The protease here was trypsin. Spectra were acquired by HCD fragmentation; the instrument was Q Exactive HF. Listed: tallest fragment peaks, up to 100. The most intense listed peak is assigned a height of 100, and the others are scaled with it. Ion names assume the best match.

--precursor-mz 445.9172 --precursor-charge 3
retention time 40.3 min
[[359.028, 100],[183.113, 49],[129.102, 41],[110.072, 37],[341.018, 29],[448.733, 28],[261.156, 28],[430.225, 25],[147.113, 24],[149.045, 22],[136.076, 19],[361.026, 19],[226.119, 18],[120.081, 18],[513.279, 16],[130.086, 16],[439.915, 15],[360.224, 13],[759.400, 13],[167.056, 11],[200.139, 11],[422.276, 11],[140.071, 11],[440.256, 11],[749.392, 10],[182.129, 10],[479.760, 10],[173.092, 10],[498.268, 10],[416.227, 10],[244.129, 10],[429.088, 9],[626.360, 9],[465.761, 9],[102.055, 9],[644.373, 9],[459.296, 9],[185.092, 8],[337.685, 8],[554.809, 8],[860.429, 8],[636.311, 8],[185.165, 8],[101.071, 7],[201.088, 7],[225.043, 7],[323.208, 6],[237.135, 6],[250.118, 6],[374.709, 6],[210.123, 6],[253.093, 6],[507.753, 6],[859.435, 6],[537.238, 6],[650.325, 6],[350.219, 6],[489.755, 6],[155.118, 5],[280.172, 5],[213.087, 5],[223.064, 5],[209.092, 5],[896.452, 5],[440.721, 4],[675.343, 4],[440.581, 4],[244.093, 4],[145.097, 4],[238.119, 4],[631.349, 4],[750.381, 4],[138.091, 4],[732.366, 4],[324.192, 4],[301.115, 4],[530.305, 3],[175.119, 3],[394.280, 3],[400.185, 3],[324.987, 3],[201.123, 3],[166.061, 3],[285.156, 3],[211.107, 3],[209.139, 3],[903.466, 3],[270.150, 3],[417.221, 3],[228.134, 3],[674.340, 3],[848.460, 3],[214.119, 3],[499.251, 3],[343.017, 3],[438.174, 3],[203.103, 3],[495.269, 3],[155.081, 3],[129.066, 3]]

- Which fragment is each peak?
  y1 147.113, y2 261.156, y3 360.224, y4 459.296, y6 644.373, y7 759.400, y8 896.452, y8^2 448.733, y9^2 498.268, y10^2 554.809, b2 228.134, b7 749.392, y1-18 129.102, y1-17 130.086, y2-17 244.129, y9-17^2 489.755, b2-18 210.123, b2-17 211.107, b3-18 323.208, b3-17 324.192, b4-18 422.276, b5-18^2 280.172, b6-17 675.343, b6-18^2 337.685, b7-17 732.366, b8-18 859.435, b8-17 860.429, b8-18^2 430.225, b9-18^2 479.760, a1 101.071, a2 200.139, prec-18^3 439.915, internal GQV 285.156, internal DGQ 301.115, internal LVH 350.219, internal DGQV 400.185, internal HDGQ 438.174, imm. H 110.072

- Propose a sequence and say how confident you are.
  QVLVHDGQVVNK
Confidence in the match: confident, 99%

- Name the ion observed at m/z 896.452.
  The peak at m/z 896.452 comes from y8, that is, the last 8 residues (HDGQVVNK), charge 1+.

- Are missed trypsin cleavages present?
  No.